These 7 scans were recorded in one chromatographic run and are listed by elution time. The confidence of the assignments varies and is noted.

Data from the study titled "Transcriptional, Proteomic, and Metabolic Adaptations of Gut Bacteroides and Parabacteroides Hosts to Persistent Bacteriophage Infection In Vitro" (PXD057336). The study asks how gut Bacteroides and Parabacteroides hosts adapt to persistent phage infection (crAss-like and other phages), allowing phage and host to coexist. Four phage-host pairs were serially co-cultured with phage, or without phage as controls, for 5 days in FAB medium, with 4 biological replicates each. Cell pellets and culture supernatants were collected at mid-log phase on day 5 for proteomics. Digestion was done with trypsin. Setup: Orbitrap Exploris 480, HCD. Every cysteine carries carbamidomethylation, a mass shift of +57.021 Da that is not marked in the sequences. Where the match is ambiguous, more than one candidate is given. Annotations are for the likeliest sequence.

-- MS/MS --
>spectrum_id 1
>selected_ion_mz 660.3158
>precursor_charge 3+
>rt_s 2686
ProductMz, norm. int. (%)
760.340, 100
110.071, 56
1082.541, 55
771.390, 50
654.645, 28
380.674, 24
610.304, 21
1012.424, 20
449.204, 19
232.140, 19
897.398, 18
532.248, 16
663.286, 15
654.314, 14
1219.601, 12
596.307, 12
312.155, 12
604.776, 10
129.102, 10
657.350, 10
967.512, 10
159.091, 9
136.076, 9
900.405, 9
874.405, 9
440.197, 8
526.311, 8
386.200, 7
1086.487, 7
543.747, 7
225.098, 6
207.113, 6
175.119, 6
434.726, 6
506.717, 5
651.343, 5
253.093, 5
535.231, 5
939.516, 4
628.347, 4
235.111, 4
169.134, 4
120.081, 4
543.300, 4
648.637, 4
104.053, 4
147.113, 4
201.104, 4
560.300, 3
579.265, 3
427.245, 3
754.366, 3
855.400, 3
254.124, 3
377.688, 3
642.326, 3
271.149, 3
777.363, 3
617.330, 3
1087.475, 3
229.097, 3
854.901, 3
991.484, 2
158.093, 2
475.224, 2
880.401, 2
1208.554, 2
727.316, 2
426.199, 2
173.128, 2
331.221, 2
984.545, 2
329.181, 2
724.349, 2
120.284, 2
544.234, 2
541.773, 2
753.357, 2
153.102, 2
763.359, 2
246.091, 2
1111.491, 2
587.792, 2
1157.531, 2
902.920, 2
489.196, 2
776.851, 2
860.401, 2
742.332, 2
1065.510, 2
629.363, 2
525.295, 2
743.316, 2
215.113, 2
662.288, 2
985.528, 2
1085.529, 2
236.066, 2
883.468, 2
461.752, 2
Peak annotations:
175.119 → y1 +R
232.140 → y2 +G
475.224 → y5 +GGE
532.248 → y6 +G
663.286 → y7 +M
760.340 → y8 +P
380.674 → y8++
897.398 → y9 +H
449.204 → y9++
1012.424 → y10 +D
506.717 → y10++
1111.491 → y11 +V
1208.554 → y12 +P
604.776 → y12++
727.316 → y14++ +MN
776.851 → y15++ +V
854.901 → y17++ +GV
271.149 → b2 +NR
427.245 → b4 +GV
526.311 → b5 +V
657.350 → b6 +M
329.181 → b6++
771.390 → b7 +N
386.200 → b7++
434.726 → b8++ +P
967.512 → b9 +V
1082.541 → b10 +D
541.773 → b10++
1219.601 → b11 +H
610.304 → b11++
724.349 → b13++ +PM
874.405 → b17++
902.920 → b18++ +G
158.093 → y1-NH3
215.113 → y2-NH3
742.332 → y8-H2O
743.316 → y8-NH3
440.197 → y9-H2O++
254.124 → b2-NH3
754.366 → b7-NH3
377.688 → b7-NH3++
1065.510 → b10-NH3
939.516 → a9
654.314 → p-H2O+++
654.645 → p-NH3+++
225.098 → int. DH-CO
246.091 → int. MN
253.093 → int. DH
312.155 → int. PVD
426.199 → int. NPVD
104.053 → M immonium
110.071 → H immonium
855.400 → y17++ isotope
Proposed peptides:
1. NRGVVMNPVDHPMGGGEGR (confidence 99%)

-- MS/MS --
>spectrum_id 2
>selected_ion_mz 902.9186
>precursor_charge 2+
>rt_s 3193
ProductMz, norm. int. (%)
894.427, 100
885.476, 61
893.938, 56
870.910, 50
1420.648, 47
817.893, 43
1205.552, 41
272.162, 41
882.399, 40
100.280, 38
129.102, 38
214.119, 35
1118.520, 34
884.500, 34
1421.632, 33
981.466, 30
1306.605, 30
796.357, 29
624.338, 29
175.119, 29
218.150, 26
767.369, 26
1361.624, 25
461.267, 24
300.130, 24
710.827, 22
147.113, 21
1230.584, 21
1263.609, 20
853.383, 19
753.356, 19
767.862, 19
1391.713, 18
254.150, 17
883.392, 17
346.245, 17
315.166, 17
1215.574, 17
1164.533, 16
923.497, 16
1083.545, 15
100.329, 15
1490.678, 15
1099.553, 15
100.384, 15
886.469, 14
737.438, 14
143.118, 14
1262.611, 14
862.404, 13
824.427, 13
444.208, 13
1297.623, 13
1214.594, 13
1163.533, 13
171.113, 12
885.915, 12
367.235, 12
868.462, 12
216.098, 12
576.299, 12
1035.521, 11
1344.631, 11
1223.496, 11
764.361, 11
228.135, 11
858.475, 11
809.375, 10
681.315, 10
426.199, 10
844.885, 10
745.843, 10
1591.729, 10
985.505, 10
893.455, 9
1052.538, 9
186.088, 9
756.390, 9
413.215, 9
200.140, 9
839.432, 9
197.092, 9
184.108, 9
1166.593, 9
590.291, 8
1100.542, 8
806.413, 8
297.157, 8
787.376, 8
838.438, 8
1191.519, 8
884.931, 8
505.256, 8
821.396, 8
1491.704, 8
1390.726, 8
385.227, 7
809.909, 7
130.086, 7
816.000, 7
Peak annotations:
147.113 → y1 +K
218.150 → y2 +A
346.245 → y3 +K
461.267 → y4 +D
624.338 → y5 +Y
868.462 → y7 +MI
1083.545 → y9 +NT
1230.584 → y10 +M(ox)
1361.624 → y11 +M
681.315 → y11++
1490.678 → y12 +E
745.843 → y12++
1591.729 → y13 +T
796.357 → y13++
853.383 → y14++ +N
214.119 → b2 +VN
315.166 → b3 +T
444.208 → b4 +E
129.102 → y1-H2O
130.086 → y1-NH3
200.140 → y2-H2O
1166.593 → y10-CH4SO
1297.623 → y11-CH4SO
764.361 → y13-CH4SO++
197.092 → b2-NH3
297.157 → b3-H2O
426.199 → b4-H2O
Proposed peptides:
1. VNTEMM(ox)NTMIYDKAK (confidence 45%)
2. VNTEMMNTM(ox)IYDKAK (confidence 40%)
3. VNTEM(ox)MNTMIYDKAK (confidence 15%)
The peaks do not settle the modification site.

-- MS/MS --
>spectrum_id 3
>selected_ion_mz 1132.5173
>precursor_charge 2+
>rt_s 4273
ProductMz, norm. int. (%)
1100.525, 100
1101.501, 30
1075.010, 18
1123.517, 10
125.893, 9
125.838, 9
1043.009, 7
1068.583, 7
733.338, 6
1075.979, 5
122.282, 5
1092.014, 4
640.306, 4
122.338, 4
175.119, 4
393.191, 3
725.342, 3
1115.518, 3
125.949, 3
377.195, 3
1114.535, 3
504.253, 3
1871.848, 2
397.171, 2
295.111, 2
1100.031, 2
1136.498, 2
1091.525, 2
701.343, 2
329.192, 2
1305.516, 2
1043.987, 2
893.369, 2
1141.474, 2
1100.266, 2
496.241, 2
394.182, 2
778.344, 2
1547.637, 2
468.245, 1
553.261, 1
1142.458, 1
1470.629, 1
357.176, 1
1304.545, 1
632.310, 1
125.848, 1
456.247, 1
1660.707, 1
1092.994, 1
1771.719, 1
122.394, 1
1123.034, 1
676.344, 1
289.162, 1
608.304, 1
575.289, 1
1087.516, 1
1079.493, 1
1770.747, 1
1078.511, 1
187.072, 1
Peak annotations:
175.119 → y1 +R
393.191 → y3 +M(ox)A
640.306 → y12++
733.338 → y14++ +AD
1075.010 → y21++
357.176 → b4
456.247 → b5 +V
1871.848 → b19
329.192 → y3-CH4SO
608.304 → y12-CH4SO++
701.343 → y14-CH4SO++
1660.707 → y16-NH3
1043.009 → y21-CH4SO++
1100.525 → p-CH4SO++
Proposed peptides:
1. DGIAVMPDADRGAELTGSDM(ox)AR (confidence 90%)

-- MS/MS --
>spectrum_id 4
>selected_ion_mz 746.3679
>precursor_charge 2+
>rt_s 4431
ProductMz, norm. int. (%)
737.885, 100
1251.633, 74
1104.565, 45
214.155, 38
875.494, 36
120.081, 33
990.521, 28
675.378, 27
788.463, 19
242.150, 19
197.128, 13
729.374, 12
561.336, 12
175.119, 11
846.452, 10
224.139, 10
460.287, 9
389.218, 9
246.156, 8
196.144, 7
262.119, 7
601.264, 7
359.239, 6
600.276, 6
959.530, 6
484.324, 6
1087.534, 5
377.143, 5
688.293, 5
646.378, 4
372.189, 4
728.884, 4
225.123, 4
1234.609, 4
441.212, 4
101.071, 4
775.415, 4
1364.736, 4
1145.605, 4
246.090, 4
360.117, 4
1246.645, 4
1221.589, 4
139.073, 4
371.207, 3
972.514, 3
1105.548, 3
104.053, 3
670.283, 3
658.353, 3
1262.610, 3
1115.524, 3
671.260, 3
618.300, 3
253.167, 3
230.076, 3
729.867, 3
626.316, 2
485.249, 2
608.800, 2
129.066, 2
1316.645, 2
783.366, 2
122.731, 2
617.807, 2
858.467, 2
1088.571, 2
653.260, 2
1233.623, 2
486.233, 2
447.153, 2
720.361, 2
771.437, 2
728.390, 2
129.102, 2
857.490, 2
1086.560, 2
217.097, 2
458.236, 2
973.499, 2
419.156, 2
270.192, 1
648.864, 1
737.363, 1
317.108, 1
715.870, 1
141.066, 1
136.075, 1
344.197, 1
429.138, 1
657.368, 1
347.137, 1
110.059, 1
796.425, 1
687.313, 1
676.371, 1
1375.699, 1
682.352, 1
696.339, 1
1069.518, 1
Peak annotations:
175.119 → y1 +R
646.378 → y6
775.415 → y7 +E
846.452 → y8 +A
959.530 → y9 +I
1088.571 → y10 +E
1145.605 → y11 +G
1246.645 → y12 +T
246.090 → b2 +MN
347.137 → b3 +T
270.192 → y2-H2O
737.363 → p-H2O++
104.053 → M immonium
Proposed peptides:
1. MNTGEIAEGAMVLR (confidence 90%)
Likely co-fragmented peptide: QLFNDSLNTTLAR/2 at m/z 746.89, with b2 242.150, y2 246.156, y3 359.239, b3 389.218, y4 460.287, y5 561.336, y6 675.378, y7 788.463, y8 875.494, y9 990.521, y10 1104.565, y11 1251.633

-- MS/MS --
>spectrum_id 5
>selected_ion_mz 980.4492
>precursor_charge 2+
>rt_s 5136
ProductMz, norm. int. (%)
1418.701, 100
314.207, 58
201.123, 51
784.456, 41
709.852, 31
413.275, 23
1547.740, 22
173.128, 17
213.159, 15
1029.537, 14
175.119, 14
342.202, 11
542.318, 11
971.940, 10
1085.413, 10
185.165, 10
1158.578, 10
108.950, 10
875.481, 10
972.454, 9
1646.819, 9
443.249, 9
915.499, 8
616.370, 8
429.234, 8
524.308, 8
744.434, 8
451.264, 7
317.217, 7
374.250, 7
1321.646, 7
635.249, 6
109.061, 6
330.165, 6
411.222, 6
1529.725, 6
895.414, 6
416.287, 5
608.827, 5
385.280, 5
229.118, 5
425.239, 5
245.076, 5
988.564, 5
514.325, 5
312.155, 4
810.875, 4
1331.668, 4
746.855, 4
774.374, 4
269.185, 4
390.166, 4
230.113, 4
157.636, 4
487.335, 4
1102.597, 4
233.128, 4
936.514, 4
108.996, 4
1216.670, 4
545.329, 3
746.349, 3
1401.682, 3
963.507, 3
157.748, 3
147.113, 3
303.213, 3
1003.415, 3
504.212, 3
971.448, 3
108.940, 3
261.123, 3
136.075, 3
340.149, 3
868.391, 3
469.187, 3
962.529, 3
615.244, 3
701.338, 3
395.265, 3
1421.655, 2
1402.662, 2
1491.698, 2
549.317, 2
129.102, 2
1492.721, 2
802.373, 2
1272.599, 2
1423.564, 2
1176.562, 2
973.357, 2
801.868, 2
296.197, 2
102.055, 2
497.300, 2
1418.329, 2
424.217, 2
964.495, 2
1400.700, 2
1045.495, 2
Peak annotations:
175.119 → y1 +R
303.213 → y2 +K
374.250 → y3 +A
487.335 → y4 +L
616.370 → y5 +E
744.434 → y6 +Q
875.481 → y7 +M
988.564 → y8 +L
1102.597 → y9 +N
608.827 → y10++ +N
1331.668 → y11 +D
1491.698 → y12 +C
746.349 → y12++
810.875 → y13++ +E
868.391 → y14++ +D
340.149 → b3 +(pyro)-QID
469.187 → b4 +E
1085.413 → b9
801.868 → y13-H2O++
802.373 → y13-NH3++
312.155 → a3
971.448 → p-H2O++
971.940 → p-NH3++
102.055 → E immonium
746.855 → y12++ isotope
Proposed peptides:
1. (pyro)-QIDECDNNLMQELAKR (confidence 99%)
Likely co-fragmented peptide: TVIVEPYENMPAAEVGLK/2 at m/z 980.50, with y1 147.113, b2 201.123, b3 314.207, y3 317.217, b4 413.275, y4 416.287, b5 542.318, y5 545.329, y8 784.456, y9 915.499, y10 1029.537, y11 1158.578, b10 1176.562, y12 1321.646, y13 1418.701, y14 1547.740

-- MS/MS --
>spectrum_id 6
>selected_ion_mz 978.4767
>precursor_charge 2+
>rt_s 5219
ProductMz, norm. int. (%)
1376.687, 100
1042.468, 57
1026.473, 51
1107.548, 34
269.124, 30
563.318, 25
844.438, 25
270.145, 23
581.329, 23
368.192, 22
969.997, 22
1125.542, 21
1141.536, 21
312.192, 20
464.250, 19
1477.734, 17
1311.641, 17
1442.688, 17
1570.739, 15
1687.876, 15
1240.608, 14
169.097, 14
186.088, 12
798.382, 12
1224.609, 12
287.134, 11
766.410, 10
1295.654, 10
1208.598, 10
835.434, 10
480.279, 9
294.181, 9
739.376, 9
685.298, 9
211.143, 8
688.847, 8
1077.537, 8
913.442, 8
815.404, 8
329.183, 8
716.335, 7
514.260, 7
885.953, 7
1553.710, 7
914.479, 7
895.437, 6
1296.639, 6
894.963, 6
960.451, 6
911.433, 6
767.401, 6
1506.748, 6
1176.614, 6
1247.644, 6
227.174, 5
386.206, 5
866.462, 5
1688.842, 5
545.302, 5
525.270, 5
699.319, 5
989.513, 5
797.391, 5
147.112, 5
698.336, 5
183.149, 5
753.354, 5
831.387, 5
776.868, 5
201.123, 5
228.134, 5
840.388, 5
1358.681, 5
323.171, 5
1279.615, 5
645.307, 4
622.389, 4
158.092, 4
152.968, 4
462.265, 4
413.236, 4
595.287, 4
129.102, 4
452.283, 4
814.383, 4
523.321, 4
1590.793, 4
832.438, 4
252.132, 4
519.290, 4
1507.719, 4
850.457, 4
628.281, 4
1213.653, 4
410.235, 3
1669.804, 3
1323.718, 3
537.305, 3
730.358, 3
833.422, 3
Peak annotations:
147.112 → y1 +K
294.181 → y2 +F
525.270 → y5 +GSS
685.298 → y6 +C
798.382 → y7 +L
1042.468 → y9 +PM(ox)
1141.536 → y10 +V
1240.608 → y11 +V
1311.641 → y12 +A
1442.688 → y13 +M
1570.739 → y14 +Q
1669.804 → y15 +V
186.088 → b2 +NA
287.134 → b3 +T
386.206 → b4 +V
514.260 → b5 +Q
645.307 → b6 +M
716.335 → b7 +A
815.404 → b8 +V
914.479 → b9 +V
129.102 → y1-H2O
1077.537 → y10-CH4SO
1176.614 → y11-CH4SO
1247.644 → y12-CH4SO
1506.748 → y14-CH4SO
1553.710 → y14-NH3
776.868 → y14-H2O++
269.124 → b3-H2O
368.192 → b4-H2O
628.281 → b6-NH3
698.336 → b7-H2O
699.319 → b7-NH3
797.391 → b8-H2O
158.092 → a2
329.183 → int. TVQ
Proposed peptides:
1. NATVQMAVVPM(ox)LCGSSFK (confidence 99%)

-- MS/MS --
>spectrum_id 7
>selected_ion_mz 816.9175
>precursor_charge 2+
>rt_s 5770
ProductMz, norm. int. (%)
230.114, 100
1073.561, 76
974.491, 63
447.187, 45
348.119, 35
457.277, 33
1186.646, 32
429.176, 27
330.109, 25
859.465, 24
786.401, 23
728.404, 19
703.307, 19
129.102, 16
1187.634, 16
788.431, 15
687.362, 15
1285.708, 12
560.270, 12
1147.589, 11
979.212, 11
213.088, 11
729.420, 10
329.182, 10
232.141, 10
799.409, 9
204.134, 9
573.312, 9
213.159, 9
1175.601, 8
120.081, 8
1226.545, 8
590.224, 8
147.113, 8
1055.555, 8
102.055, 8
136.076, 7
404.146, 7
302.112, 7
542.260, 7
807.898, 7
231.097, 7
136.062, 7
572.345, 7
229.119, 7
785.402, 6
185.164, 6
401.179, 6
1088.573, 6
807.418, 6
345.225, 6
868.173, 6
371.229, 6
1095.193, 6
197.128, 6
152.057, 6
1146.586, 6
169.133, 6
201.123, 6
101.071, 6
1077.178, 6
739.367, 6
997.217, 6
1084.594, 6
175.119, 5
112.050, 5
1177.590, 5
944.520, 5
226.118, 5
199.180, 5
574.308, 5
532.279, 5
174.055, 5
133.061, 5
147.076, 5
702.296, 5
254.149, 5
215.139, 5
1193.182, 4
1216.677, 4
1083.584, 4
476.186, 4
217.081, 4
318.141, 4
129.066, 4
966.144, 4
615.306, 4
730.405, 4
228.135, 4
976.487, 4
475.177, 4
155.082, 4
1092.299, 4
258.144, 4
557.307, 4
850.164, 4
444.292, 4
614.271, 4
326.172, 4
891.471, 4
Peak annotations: none made
Proposed peptides: none found